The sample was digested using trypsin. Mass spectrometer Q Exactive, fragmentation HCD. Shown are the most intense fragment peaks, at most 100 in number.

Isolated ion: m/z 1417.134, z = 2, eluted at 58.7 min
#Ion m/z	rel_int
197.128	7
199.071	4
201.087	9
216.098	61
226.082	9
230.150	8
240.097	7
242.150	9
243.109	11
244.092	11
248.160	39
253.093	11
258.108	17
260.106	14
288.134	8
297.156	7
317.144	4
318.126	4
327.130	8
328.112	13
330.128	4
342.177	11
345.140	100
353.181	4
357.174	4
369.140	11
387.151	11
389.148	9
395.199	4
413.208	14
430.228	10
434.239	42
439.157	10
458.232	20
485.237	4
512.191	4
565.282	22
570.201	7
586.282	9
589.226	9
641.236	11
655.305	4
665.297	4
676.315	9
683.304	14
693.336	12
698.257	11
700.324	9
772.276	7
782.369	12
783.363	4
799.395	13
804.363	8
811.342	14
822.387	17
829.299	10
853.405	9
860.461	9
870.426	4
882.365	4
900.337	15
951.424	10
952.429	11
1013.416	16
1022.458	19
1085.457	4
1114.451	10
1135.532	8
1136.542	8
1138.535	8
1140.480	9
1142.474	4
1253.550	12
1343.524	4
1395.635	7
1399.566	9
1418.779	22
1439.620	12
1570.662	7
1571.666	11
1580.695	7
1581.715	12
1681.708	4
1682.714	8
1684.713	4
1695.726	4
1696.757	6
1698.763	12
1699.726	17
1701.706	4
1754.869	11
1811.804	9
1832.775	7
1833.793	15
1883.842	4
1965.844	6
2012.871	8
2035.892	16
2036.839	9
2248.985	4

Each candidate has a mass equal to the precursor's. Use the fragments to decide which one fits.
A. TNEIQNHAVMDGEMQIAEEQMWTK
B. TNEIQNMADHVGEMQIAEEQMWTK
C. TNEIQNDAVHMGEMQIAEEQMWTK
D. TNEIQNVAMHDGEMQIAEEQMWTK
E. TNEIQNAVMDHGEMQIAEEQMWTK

D

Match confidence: firm
Identified fragments:
| m/z | ion |
|---|---|
| 199.071 | b2-NH3 |
| 201.087 | int AE |
| 216.098 | b2 |
| 226.082 | int NE-H2O |
| 230.150 | y2-H2O |
| 240.097 | int EQ-H2O |
| 242.150 | int IQ |
| 243.109 | int QN |
| 244.092 | int NE |
| 248.160 | y2 |
| 253.093 | int HD |
| 258.108 | int EQ |
| 260.106 | int MQ |
| 288.134 | int WT |
| 317.144 | a3 |
| 318.126 | int MW |
| 327.130 | b3-H2O |
| 328.112 | b3-NH3 |
| 330.128 | int AEE |
| 342.177 | int QNV |
| 345.140 | b3 |
| 357.174 | int NEI |
| 369.140 | int EEQ-H2O |
| 387.151 | int EEQ |
| 389.148 | int EMQ |
| 434.239 | y3 |
| 439.157 | int HDGE |
| 485.237 | int NEIQ |
| 565.282 | y4 |
| 586.282 | b5 |
| 676.315 | y5-NH3 |
| 683.304 | b6-NH3 |
| 693.336 | y5 |
| 700.324 | b6 |
| 782.369 | b7-NH3 |
| 799.395 | b7 |
| 804.363 | y6-H2O |
| 822.387 | y6 |
| 853.405 | b8-NH3 |
| 870.426 | b8 |
| 951.424 | y7 |
| 952.429 | y7 isotope |
| 1022.458 | y8 |
| 1135.532 | y9 |
| 1136.542 | y9 isotope |
| 1138.535 | b10 |
| 1253.550 | b11 |
| 1439.620 | b13 |
| 1570.662 | b14 |
| 1571.666 | b14 isotope |
| 1580.695 | y13 |
| 1681.708 | b15-NH3 |
| 1682.714 | b15-NH3 isotope |
| 1695.726 | y14 |
| 1811.804 | b16 |
| 1832.775 | y15 |
| 1833.793 | y15 isotope |